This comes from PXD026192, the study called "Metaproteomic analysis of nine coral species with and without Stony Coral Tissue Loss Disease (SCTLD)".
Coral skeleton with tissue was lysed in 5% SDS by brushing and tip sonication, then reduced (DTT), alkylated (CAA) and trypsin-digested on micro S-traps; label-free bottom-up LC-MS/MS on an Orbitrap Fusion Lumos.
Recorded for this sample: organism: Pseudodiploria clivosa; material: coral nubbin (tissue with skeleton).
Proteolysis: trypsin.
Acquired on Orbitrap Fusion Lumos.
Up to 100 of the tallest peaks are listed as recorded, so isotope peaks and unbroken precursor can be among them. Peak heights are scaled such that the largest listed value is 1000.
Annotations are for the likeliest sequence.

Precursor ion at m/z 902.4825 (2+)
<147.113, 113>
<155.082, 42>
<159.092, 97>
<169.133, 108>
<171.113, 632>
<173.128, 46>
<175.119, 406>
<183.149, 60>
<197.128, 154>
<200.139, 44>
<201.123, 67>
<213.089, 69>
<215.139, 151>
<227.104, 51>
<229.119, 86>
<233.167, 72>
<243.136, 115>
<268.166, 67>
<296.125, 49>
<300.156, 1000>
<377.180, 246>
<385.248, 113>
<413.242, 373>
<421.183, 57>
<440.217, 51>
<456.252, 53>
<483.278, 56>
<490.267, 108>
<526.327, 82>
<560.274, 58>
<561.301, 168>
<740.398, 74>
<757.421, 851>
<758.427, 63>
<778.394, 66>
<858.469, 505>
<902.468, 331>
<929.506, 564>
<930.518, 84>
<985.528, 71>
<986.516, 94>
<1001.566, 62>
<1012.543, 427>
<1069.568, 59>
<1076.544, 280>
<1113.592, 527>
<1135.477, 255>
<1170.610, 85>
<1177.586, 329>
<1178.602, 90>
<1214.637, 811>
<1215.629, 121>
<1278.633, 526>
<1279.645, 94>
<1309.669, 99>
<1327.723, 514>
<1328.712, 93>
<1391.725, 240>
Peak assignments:
175.119 → y1
377.180 → y3
490.267 → y4
561.301 → y5
757.421 → y7
858.469 → y8
1076.544 → y10
1177.586 → y11
1278.633 → y12
1391.725 → y13
171.113 → b2
300.156 → b3
413.242 → b4
526.327 → b5
740.398 → y7-NH3
385.248 → a4
169.133 → internal-PV-CO
173.128 → internal-LS-CO
197.128 → internal-PV
201.123 → internal-LS
215.139 → internal-LT
229.119 → internal-VE
243.136 → internal-EI
268.166 → internal-PVA
758.427 → y7+i
1279.645 → y12+i
Possible sequences:
#1 AVEILTTMSTPVALSDR - 99%
Molecular formula: C77H134N20O27S; Precursor error: +3.1 ppm; Intensity explained: 57%; Bond coverage: 12 of 16; Observed mass: 1802.950 Da; Stretches of unproven order: A1-V2, M8-S9, P11-V12, S15-D16